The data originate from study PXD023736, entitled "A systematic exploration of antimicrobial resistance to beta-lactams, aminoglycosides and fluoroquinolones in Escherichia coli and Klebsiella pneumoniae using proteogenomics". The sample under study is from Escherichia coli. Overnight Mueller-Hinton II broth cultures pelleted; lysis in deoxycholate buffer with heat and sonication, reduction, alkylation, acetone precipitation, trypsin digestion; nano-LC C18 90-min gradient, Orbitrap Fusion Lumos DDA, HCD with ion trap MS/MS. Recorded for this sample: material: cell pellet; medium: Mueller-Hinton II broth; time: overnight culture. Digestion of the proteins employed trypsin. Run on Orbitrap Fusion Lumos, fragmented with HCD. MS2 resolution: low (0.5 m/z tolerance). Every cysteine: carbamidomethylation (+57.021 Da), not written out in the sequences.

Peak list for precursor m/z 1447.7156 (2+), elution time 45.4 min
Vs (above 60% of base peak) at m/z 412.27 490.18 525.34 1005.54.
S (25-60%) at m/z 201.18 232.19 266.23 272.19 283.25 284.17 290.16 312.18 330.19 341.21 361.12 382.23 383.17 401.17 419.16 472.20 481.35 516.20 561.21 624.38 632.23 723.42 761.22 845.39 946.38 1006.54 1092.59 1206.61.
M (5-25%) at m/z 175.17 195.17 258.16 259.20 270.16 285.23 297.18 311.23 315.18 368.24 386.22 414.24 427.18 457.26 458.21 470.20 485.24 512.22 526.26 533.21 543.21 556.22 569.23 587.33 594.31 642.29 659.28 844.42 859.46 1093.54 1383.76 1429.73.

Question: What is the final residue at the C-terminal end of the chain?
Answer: Residue: lysine (K).

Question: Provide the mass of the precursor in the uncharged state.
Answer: Neutral mass = 2 × (m/z − 1.00728) = 2893.417 Da.

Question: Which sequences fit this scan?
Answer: ACEEAAEGQVVSPVNFNSPGQVVIAGHK - confident, 99%

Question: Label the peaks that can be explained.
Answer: b2 232.19 | y2-18 266.23 | y2 284.17 | y3 341.21 | b3 361.12 | y4 412.27 | b4-18 472.20 | b4 490.18 | y5 525.34 | y5 13C 526.26 | a5 533.21 | b5-18 543.21 | b5 561.21 | y6 624.38 | b6 632.23 | y7 723.42 | b7 761.22 | b9 946.38 | y10 1005.54 | y10 13C 1006.54 | y11 1092.59 | y11 13C 1093.54 | y12 1206.61

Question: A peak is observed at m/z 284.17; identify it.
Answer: The ion at m/z 284.17 is y2, corresponding to the last 2 residues (HK), charge 1+.

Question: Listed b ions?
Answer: b2, b3, b4, b5, b6, b7 and b9.

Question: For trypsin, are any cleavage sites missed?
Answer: Zero missed sites.

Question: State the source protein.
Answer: Malonyl CoA-acyl carrier protein transacylase (fabD, Q8X8I7), residues 146 to 173.